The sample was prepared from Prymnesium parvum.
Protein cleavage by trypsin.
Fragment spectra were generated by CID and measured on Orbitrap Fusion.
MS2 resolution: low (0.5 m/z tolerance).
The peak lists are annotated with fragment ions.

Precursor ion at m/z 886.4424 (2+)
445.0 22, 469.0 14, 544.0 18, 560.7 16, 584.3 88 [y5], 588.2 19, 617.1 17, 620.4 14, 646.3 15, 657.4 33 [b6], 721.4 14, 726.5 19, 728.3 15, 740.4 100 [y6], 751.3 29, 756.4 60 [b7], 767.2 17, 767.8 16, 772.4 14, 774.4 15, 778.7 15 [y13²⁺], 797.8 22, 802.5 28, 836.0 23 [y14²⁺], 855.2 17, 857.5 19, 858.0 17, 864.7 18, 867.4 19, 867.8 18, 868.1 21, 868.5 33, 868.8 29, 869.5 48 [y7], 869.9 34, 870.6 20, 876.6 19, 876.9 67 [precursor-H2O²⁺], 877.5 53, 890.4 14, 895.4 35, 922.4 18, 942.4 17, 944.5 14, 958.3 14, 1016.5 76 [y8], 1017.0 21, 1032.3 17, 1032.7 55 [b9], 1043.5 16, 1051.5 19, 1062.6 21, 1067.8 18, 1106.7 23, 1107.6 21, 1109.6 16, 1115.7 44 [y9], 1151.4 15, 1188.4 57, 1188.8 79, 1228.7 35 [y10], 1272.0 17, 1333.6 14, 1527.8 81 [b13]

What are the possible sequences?
TDEVVLVFERPNQPE (prob. 99%)